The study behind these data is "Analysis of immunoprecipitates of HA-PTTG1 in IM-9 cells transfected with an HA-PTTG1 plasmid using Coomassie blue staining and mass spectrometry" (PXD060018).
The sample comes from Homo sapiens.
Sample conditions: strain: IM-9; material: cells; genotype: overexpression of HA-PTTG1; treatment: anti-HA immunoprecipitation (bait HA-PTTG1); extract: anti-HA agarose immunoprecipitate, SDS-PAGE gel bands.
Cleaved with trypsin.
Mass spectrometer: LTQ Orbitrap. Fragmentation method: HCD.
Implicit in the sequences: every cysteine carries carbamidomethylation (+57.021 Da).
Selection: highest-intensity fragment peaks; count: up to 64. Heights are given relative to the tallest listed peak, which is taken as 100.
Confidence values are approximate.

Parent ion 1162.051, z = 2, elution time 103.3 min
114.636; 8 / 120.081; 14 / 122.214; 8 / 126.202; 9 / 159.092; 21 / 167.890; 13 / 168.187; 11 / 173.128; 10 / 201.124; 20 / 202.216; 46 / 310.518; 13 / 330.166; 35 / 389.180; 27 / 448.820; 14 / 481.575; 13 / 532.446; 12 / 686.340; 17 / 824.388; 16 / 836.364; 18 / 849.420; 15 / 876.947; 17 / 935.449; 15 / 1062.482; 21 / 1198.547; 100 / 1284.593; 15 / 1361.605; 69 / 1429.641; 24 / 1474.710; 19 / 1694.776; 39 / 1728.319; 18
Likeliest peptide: SLEWIGYIYPYNGGTGYNQK
Estimated confidence: probable
Formula: C109H151N25O32
Monoisotopic mass: 2322.0957 Da
Bonds covered: 8 of 19
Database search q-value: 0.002
Fragment ions: {"imm. W": 159.092, "a2": 173.128, "b2": 201.124, "b3": 330.166, "b6": 686.340, "y8": 824.388, "b7": 849.420, "y11": 1198.547, "y12": 1361.605, "y13": 1474.710, "y15": 1694.776}